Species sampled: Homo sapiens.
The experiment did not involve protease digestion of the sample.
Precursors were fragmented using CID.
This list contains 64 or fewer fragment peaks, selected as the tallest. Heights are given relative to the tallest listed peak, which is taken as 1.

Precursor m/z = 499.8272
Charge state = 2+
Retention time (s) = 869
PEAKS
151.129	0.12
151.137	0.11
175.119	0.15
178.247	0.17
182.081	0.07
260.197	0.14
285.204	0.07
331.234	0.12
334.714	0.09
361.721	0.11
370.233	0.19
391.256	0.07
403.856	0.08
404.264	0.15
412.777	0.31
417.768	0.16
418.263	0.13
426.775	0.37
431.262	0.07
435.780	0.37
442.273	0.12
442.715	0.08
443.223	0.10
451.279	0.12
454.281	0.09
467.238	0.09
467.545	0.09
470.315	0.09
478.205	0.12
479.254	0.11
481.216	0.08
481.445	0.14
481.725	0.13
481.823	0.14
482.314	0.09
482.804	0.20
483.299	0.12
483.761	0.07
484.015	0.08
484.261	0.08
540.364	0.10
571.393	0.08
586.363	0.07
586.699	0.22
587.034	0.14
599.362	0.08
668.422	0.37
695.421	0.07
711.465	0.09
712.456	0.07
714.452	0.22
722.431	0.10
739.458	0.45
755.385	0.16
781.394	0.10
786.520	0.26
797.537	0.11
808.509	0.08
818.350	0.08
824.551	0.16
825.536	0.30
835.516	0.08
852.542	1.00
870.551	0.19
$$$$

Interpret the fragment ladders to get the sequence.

For precursor m/z 499.8272 and charge 2+: neutral mass 997.640 Da.

In the y series, reading runs from the C-terminus and begins at water plus a proton (19.018):
y2 260.197: +241.179 = a gap consistent with K + L/I
y3 331.234: +71.037 = A
y 714.452: +383.218 = a gap, left open
y 870.551: +156.099 = R
Delta mass, final y ion to intact peptide (MH+): 128.10 = K

b-ion ladder, read starting at the N-terminus, from a single proton (1.007):
b2 285.204: +284.197 = a gap consistent with K + R
b 540.364: +255.160 = a gap consistent with R + V
b 668.422: +128.058 = Q
b 739.458: +71.036 = A
b 852.542: +113.084 = L/I
MH+ minus water minus the last b ion: 128.09 = K

Result: KR[255.160 Da]QALK, incomplete where a mass is shown. Any L could be I.

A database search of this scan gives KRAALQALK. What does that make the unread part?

The gap of 255.160 is AAL, calculated 255.158.
The whole peptide comes to 997.640 Da, against 997.640 measured.

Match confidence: secure
Interpreted peaks: 260.197 (y2 +LK) | 331.234 (y3 +A) | 714.452 (y7) | 870.551 (y8 +R) | 435.780 (y8++) | 285.204 (b2 +KR) | 540.364 (b5 +AAL) | 668.422 (b6 +Q) | 334.714 (b6++) | 739.458 (b7 +A) | 370.233 (b7++) | 852.542 (b8 +L) | 426.775 (b8++) | 722.431 (b7-NH3) | 361.721 (b7-NH3++) | 835.516 (b8-NH3) | 417.768 (b8-H2O++) | 418.263 (b8-NH3++) | 711.465 (a7) | 824.551 (a8)